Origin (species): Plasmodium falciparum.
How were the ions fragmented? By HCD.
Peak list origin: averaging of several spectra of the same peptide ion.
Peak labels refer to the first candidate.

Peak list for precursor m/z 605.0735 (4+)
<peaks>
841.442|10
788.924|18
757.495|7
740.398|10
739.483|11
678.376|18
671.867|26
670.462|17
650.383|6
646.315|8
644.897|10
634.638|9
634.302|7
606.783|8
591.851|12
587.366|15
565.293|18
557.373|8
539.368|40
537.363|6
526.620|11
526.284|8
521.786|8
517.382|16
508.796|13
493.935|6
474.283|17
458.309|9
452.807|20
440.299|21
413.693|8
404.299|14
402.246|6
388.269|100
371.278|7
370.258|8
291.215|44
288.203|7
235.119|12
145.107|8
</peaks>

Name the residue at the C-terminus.
K, lysine.

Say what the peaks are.
- 145.107: intact tag
- 291.215: y1
- 404.299: y2
- 452.807: y5(2+)
- 493.935: y9(3+)
- 517.382: y3
- 526.284: y10(3+)
- 526.620: y10(3+) M+1
- 565.293: b3
- 591.851: y7(2+)
- 634.302: b12(3+)
- 634.638: b12(3+) M+1
- 650.383: a4
- 671.867: y8(2+)
- 678.376: b4
- 740.398: y9(2+)
- 788.924: y10(2+)
- 841.442: b5

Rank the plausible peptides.
[iTRAQ4plex]-LFC[Carbamidomethyl]LYPHC[Carbamidomethyl]YDK[iTRAQ4plex]DIIK[iTRAQ4plex] [0.99]

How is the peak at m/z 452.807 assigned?
The peak at m/z 452.807 belongs to y5(2+), i.e. the last 5 residues (KDIIK), charge 2+.

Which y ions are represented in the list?
y1, y2, y3, y5, y7, y8, y9 and y10.

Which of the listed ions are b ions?
b3, b4, b5 and b12.